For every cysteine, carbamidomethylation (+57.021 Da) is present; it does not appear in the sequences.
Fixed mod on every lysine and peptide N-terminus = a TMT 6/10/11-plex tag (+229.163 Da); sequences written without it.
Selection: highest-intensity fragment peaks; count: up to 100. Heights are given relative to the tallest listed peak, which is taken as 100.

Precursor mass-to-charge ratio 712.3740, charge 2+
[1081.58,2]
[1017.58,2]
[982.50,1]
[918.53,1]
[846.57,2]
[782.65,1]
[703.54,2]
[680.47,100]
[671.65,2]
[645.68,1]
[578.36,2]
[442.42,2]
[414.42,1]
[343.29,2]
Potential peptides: {"LVM[Oxidation]AGETTNSR": "90%"}
Molecular formula: C55[13C]4H103N16[15N]O21S; Calculated monoisotopic mass: 1422.7340 Da; Share of listed intensity explained: 9%; Bonds covered: 3 of 10; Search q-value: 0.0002; Source protein: DNA (cytosine-5)-methyltransferase 1 (DNMT1, P26358); Residues: 1197-1207; Precursor neutral mass: 1422.733 Da
Ions assigned: 343.29 b1, 414.42 a2, 442.42 b2, 578.36 y5, 703.54 parent-H2O^2, 846.57 b6

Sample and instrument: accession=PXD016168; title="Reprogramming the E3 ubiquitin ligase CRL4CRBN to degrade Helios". Species of origin: Homo sapiens. Sample conditions: run type: fraction series; strain: Jurkat; material: cells; health: T-cell acute lymphoblastic leukemia cell line; time: 4 hours; tmt channels: vehicle (DMSO) x3, ALV1 1 µM, ALV2 1 µM; fraction: 15. Digest: trypsin. Fragmentation by CID; spectra measured on Orbitrap Fusion Lumos. Fragment tolerance: 0.5 m/z.